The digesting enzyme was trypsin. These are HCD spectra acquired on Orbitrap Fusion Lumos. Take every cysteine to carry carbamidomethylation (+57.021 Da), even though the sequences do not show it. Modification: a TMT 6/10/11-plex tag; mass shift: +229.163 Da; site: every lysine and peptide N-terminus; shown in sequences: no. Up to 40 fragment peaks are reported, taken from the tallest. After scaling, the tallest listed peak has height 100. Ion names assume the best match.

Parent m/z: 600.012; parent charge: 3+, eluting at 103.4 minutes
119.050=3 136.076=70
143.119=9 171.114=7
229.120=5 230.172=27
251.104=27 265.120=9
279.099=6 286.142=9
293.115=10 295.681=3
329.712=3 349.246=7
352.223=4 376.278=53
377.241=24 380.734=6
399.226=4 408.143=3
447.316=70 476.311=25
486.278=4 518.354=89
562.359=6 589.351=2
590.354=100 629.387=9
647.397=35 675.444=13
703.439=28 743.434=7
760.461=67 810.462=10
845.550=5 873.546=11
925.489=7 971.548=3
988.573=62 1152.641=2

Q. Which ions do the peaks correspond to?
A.
ion	m/z
y1	376.278
y2	447.316
y3	518.354
y4	647.397
y5	810.462
y6	925.489
b1	377.241
b2	476.311
b3	590.354
b4	703.439
b5	760.461
b6	873.546
b7	988.573
y4-H2O	629.387
b5-NH3	743.434
b7-NH3	971.548
a1	349.246
a3	562.359
a4	675.444
a6	845.550
int. IG-CO	143.119
int. IG	171.114
int. LD	229.120
int. DY-CO	251.104
int. YE-CO	265.120
int. DY	279.099
int. GLD	286.142
int. YE	293.115
int. IGLD	399.226
int. DYE	408.143
imm(Y)	136.076
tag ion	230.172

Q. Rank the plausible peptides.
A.
  FVNIGLDYEAAK (almost certain, 99%)

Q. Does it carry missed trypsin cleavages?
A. No missed sites.

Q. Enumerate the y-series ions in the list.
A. y1, y2, y3, y4, y5 and y6.

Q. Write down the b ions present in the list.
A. b1, b2, b3, b4, b5, b6 and b7.